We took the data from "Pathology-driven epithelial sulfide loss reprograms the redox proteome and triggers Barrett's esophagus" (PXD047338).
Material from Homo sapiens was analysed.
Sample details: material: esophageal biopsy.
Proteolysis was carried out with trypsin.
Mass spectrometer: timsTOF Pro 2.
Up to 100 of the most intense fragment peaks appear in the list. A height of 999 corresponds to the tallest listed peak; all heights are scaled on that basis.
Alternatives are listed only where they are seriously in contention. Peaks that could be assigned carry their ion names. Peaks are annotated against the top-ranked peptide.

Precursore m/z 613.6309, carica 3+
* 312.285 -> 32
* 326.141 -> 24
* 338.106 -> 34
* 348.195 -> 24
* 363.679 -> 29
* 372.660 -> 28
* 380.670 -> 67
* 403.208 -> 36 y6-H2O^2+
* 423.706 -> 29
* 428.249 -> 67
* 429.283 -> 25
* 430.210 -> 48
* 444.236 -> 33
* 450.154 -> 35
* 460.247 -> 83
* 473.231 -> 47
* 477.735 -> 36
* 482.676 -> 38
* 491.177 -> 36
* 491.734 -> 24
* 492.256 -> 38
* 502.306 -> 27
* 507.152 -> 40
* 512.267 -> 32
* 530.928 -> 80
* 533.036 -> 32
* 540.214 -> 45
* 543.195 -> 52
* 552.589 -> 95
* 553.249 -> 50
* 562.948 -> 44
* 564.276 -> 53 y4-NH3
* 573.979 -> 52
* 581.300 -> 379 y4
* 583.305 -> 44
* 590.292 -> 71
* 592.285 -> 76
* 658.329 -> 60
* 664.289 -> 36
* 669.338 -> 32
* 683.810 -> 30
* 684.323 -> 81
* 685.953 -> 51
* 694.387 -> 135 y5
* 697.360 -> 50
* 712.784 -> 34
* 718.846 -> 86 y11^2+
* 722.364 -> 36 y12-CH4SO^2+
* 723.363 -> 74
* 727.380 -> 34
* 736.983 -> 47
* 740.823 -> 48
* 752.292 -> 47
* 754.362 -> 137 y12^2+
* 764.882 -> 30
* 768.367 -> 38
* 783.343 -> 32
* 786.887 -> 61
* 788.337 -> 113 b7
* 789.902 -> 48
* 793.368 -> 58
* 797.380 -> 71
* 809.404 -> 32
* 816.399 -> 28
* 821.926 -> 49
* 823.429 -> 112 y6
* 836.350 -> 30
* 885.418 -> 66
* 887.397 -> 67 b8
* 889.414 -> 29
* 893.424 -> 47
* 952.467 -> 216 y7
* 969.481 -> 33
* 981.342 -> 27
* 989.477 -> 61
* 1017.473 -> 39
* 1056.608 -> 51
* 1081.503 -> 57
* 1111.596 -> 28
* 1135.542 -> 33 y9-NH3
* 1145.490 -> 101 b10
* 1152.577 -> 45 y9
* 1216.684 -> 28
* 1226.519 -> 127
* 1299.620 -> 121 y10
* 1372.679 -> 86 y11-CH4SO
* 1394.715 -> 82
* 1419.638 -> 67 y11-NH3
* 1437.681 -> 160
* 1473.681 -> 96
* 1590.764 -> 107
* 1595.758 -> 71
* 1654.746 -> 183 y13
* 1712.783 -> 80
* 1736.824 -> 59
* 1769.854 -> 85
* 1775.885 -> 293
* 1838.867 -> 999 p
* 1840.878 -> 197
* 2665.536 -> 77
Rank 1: AIM(+15.99)AHM(+15.99)TVEEIYKDR (99%)
Modified residues: oxidation on M3 and oxidation on M6
Molecular formula: C78H127N21O26S2
Precursor mass error: +0.3 ppm
Share of listed intensity explained: 40%
Bond coverage: 10 of 14
Protein match: Flotillin-1 (FLOT1, O75955)
Protein positions: 110-124
Observed mass: 1837.871 Da